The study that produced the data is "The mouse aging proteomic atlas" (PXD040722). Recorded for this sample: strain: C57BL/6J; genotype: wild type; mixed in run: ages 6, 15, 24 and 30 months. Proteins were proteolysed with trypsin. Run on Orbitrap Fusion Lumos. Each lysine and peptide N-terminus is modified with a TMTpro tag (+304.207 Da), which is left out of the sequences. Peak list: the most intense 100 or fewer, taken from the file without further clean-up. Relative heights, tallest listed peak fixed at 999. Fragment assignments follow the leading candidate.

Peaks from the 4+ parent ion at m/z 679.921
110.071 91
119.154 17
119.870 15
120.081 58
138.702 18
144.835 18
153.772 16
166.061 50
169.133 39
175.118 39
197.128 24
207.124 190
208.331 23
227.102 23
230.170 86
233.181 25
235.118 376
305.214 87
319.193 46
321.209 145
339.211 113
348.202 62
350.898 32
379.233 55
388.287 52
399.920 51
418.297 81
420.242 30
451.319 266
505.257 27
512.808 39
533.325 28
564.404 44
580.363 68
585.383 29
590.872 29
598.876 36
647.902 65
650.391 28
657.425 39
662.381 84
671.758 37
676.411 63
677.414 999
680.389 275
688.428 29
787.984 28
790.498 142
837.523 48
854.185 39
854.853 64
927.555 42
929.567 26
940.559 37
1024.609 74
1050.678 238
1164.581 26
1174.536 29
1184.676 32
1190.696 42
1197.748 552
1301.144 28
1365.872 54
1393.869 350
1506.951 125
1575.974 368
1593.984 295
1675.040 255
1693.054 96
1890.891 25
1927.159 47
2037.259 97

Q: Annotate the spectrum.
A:
- 110.07: imm H
- 120.08: imm F
- 169.13: int. PV-CO
- 197.13: int. PV
- 207.12: int. PH-CO
- 227.10: int. PE
- 235.12: int. PH
- 305.21: tag ion
- 339.21: y3++
- 348.20: int. PHL
- 418.30: b1
- 451.32: y1
- 512.81: y6++
- 580.36: y2
- 647.90: b6++
- 677.41: y3
- 688.43: b7-H2O++
- 790.50: y4
- 927.56: y5
- 1024.61: y6
- 1050.68: b4
- 1197.75: b5
- 1365.87: a7
- 1393.87: b7
- 1506.95: b8
- 1575.97: b9-H2O
- 1593.98: b9
- 1675.04: b10-H2O
- 1693.05: b10
- 1927.16: b12

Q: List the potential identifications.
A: LAEKFPVISVPHLPEK (very strong, 99%)

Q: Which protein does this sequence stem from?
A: Sorting nexin-18 (Snx18, Q91ZR2), residues 313 to 328.